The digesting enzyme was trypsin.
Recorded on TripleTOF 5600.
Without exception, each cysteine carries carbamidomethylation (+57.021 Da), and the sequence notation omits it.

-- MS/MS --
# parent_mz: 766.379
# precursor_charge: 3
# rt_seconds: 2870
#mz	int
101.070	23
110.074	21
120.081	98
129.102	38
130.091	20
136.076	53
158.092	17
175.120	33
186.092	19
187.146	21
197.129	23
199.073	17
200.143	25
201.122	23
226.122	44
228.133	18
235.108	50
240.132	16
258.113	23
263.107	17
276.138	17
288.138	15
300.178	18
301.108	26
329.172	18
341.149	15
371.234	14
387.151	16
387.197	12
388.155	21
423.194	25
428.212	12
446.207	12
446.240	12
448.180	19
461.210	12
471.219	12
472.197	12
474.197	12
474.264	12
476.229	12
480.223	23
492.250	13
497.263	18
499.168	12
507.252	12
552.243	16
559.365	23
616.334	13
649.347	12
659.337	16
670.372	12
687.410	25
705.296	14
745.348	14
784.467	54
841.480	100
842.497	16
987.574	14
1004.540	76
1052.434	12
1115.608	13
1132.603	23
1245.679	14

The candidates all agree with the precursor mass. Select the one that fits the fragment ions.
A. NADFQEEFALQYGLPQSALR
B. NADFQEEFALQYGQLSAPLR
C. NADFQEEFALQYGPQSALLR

Candidate C, NADFQEEFALQYGPQSALLR. Matches among the b and y ions: 9 for A, 9 for B and 11 for C.

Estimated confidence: secure, 99%
Fragment annotation: 101.070 imm(Q), 120.081 imm(F), 136.076 imm(Y), 158.092 a2, 175.120 y1, 301.108 b3, 387.151 internal QEE, 448.180 b4, 559.365 y5, 670.372 y6-NH3, 687.410 y6, 705.296 b6, 784.467 y7, 841.480 y8, 1004.540 y9, 1052.434 b9, 1132.603 y10, 1245.679 y11